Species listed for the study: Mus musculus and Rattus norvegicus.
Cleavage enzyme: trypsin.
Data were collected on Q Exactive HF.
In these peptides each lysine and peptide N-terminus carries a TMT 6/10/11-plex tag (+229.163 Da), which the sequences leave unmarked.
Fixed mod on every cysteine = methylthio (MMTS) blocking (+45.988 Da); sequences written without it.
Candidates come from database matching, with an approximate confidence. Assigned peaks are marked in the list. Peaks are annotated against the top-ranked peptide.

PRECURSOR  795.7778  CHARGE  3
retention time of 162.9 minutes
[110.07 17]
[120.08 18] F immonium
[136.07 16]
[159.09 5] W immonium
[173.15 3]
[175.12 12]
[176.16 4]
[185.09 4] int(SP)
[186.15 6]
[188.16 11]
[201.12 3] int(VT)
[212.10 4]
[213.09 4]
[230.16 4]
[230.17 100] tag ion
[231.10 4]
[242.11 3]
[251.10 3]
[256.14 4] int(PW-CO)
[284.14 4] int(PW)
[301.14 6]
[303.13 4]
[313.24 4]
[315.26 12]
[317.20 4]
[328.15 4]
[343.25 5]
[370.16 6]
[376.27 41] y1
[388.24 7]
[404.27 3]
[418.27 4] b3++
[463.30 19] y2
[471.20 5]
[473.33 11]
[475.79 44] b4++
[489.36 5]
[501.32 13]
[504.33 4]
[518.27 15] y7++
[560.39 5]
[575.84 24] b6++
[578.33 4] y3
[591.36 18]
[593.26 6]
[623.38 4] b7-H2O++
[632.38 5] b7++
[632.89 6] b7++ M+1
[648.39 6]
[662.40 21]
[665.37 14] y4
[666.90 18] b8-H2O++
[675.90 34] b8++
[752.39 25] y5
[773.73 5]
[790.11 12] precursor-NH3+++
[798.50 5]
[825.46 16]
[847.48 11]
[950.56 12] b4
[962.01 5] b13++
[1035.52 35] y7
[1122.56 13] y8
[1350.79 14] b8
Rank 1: KFTDVTLSPWSSDSK
Assignment confidence: high, 99%
Elemental formula: C100[13C]12H176N21[15N]3O32
Explained intensity: 64%
Cleavages seen: 10 of 14
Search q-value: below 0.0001
Precursor neutral mass: 2384.312 Da
Order not shown by the fragments: K1-T3, V5-T6, P9-W10